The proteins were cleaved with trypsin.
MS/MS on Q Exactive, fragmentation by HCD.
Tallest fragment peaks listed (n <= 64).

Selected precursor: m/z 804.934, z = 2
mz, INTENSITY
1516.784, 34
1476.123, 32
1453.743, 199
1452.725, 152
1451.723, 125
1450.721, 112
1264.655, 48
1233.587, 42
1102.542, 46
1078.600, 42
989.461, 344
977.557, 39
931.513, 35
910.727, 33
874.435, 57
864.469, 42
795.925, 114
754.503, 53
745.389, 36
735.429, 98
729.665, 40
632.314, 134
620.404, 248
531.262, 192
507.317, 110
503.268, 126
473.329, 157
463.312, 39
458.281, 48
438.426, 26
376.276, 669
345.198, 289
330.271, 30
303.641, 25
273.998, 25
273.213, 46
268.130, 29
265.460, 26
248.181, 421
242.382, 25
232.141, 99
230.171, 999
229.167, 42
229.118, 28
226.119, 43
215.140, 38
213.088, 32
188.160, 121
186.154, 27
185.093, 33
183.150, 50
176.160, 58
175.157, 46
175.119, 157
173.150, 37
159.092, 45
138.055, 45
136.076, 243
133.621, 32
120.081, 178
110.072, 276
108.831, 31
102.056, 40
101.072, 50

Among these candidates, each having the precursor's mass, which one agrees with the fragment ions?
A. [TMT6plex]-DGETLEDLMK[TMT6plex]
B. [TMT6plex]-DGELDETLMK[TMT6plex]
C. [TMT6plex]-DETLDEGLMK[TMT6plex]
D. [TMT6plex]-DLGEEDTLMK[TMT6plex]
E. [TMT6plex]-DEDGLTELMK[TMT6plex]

[TMT6plex]-DGETLEDLMK[TMT6plex], labeled A. Matches among the b and y ions: 16 for A, 10 for B, 8 for C, 9 for D and 8 for E.

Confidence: 99%
Peak annotations: 102.056 (immonium E), 230.171 (intact tag), 345.198 (b1), 376.276 (y1), 503.268 (a3), 507.317 (y2), 531.262 (b3), 620.404 (y3), 632.314 (b4), 735.429 (y4), 745.389 (b5), 795.925 (precursor-H2O^2), 864.469 (y5), 874.435 (b6), 977.557 (y6), 989.461 (b7), 1078.600 (y7), 1102.542 (b8), 1233.587 (b9), 1264.655 (y9)